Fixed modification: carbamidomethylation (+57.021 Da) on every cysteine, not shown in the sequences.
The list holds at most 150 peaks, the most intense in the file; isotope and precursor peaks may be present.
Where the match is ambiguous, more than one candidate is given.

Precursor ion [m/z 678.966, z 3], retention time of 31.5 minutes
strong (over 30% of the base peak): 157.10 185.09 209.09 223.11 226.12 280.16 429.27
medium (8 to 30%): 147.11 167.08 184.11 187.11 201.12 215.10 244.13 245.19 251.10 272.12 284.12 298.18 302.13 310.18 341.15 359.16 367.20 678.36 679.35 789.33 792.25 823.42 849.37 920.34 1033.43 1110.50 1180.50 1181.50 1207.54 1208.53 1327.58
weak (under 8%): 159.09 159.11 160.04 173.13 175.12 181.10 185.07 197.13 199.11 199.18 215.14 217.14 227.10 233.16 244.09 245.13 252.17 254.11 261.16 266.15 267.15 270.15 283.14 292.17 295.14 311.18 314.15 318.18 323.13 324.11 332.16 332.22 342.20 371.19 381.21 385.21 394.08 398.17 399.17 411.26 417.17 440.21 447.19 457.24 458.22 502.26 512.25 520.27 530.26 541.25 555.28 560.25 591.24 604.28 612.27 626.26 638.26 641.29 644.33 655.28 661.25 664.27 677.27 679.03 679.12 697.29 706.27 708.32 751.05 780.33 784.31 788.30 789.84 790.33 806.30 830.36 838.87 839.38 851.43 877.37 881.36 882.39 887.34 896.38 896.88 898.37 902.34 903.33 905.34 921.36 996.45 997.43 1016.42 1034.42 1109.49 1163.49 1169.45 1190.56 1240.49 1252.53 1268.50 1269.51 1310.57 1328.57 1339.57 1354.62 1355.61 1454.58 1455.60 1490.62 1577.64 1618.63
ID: DKDVSYFFLNENCAYK and a sodium ion in place of a proton (+21.982 Da), position not fixed by the fragments [probable, 90%]
From protein: Serine/threonine protein kinase VPS15, putative (PF3D7_0823000, Q8IB64)
Precursor neutral mass: 2033.876 Da
Peak labels: 147.11 y1 +K, 310.18 y2 +Y, 381.21 y3 +A, 541.25 y4 +C, 655.28 y5 +N, 806.30 y6 +E(na), 920.34 y7 +N, 1033.43 y8 +L, 1180.50 y9 +F, 1327.58 y10 +F, 1490.62 y11 +Y, 1577.64 y12 +S, 789.33 y12(2+), 838.87 y13(2+) +V, 896.38 y14(2+) +D, 244.13 b2 +DK, 359.16 b3 +D, 458.22 b4 +V, 708.32 b6 +SY, 292.17 y2-18, 638.26 y5-17, 788.30 y6-18, 902.34 y7-18, 903.33 y7-17, 1016.42 y8-17, 1163.49 y9-17, 780.33 y12-18(2+), 830.36 y13-17(2+), 226.12 b2-18, 227.10 b2-17, 341.15 b3-18, 440.21 b4-18, 284.12 DVS-18 internal, 302.13 DVS internal, 398.17 SYF internal, 245.13 b2 13C, 311.18 y2 13C, 896.88 y14(2+) 13C, 1181.50 y9 13C

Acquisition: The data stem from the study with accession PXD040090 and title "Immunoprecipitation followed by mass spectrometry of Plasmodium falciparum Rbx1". The sample was sourced from Plasmodium falciparum 3D7. Sample details: treatment: Myc-Trap immunoprecipitation; extract: anti-Myc immunoprecipitate eluate. The digest was prepared with trypsin. Spectra from Q Exactive HF, fragmentation method HCD.